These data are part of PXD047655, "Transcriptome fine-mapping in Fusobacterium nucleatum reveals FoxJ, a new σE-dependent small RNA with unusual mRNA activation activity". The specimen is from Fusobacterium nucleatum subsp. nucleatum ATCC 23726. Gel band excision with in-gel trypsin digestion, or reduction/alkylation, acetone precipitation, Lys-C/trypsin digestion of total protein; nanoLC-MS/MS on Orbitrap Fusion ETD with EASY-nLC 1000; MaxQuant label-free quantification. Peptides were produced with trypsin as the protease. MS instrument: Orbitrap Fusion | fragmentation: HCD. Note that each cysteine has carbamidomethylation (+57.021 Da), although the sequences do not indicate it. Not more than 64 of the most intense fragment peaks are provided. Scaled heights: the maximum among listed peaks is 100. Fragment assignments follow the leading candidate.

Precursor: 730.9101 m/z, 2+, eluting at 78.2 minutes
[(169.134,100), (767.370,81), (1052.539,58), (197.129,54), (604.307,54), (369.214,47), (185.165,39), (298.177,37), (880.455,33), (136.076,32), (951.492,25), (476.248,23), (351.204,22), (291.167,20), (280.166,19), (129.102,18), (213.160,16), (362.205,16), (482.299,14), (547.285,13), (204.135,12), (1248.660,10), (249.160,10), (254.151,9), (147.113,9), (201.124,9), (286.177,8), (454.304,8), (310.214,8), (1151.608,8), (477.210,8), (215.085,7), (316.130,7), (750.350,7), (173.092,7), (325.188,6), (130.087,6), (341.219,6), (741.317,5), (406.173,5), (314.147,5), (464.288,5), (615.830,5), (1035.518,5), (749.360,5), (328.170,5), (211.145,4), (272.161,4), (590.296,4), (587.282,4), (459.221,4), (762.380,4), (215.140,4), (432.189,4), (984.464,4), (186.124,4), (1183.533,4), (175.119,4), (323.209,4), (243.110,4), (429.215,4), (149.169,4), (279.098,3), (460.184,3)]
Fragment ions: 129.102 [y1-H2O]; 130.087 [y1-NH3]; 136.076 [immonium Y]; 147.113 [y1]; 169.134 [internal-PV-CO]; 173.092 [internal-TA]; 185.165 [a2]; 186.124 [y2-H2O]; 197.129 [internal-PV]; 201.124 [internal-VT]; 204.135 [y2]; 211.145 [internal-LP]; 213.160 [b2]; 243.110 [internal-GAN]; 254.151 [internal-VTA-H2O]; 272.161 [internal-VTA]; 280.166 [internal-PVT-H2O]; 286.177 [internal-TAI]; 291.167 [y3]; 298.177 [internal-PVT]; 310.214 [b3]; 314.147 [internal-GANA]; 362.205 [y4]; 369.214 [internal-PVTA]; 406.173 [internal-YGAN]; 459.221 [y5-NH3]; 476.248 [y5]; 482.299 [internal-PVTAI]; 547.285 [y6]; 587.282 [y7-NH3]; 604.307 [y7]; 615.830 [y13-H2O 2+]; 749.360 [y8-H2O]; 750.350 [y8-NH3]; 767.370 [y8]; 880.455 [y9]; 951.492 [y10]; 1035.518 [y11-NH3]; 1052.539 [y11]; 1151.608 [y12]; 1248.660 [y13]
First choice: VLPVTAIYGANASGK
Confidence in the match: 99%
Formula: C66H109N17O20
Calculated mass: 1459.8035 Da
Error: +1.5 ppm
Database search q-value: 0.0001
From protein: ATPase AAA-type core domain-containing protein (HMPREF0397_1131, D5RD46)
Residues: 41-55
Observed mass: 1459.806 Da
Order not fixed by the main ion series: V1-L2